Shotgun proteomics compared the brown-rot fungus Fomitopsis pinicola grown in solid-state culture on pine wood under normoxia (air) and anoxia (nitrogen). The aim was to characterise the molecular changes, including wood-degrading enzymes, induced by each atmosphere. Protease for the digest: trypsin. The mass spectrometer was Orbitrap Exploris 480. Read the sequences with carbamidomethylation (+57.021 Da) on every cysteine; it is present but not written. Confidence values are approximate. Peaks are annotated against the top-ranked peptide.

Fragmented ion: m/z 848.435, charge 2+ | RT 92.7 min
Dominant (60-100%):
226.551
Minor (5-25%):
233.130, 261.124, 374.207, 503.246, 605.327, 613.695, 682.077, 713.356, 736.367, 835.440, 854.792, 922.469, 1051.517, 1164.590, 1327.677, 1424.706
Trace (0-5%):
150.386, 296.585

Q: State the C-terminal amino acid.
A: Arginine, written R.

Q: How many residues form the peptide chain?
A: Residue count: 15.

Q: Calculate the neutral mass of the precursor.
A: 1694.855 Da; that is (m/z − 1.00728) times 2.

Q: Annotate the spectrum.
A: 605.327 [y5], 736.367 [y6], 835.440 [y7], 922.469 [y8], 1051.517 [y9], 1164.590 [y10], 1327.677 [y11], 1424.706 [y12], 374.207 [internal LPY]

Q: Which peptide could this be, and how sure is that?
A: {"ASLPYLESVMSETLR": 0.99}

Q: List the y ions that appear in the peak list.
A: y5, y6, y7, y8, y9, y10, y11 and y12.

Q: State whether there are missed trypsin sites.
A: None.

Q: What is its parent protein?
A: Cytochrome P450 (FOMPIDRAFT_1112479, S8EKV0, Fomitopsis schrenkii), residues 354 to 368.

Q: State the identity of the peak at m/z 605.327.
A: Ion y5 is the peak at m/z 605.327: the last 5 residues (SETLR), charge 1+.